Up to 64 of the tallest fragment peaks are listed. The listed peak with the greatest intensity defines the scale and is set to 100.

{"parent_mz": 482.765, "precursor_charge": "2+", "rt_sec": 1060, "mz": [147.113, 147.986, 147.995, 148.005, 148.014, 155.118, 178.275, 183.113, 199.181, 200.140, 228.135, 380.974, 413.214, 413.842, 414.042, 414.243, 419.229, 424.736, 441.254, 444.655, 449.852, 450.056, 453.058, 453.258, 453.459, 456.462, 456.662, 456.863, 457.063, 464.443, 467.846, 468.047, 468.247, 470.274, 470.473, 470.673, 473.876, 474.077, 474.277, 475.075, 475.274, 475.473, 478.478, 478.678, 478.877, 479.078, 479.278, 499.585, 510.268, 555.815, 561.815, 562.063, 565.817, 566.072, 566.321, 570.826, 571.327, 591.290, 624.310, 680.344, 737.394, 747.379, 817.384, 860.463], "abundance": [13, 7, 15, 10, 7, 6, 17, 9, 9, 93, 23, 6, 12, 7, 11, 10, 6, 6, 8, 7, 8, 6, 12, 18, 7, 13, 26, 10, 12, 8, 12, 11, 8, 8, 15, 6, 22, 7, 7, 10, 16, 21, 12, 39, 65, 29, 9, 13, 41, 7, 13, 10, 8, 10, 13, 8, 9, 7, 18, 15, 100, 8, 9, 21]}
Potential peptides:
  NIINPHEK	secure, 99%
Modifications: none | Chemical formula: C42H69N13O13 | Calculated monoisotopic mass: 963.5138 Da | Bonds covered: 5 of 7 | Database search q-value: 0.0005 | Species: Homo sapiens
Marked peaks: 737.394: y6, 200.140: a2, 510.268: y4, 228.135: b2, 624.310: y5, 147.113: y1, 413.214: y3

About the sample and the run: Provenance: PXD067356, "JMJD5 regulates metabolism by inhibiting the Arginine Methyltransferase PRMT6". Organisms in this study: Homo sapiens and Mus musculus. Sample details: genotype: JMJD5 wild type. Digested with trypsin. How were the spectra acquired? On Orbitrap Fusion Lumos, using HCD.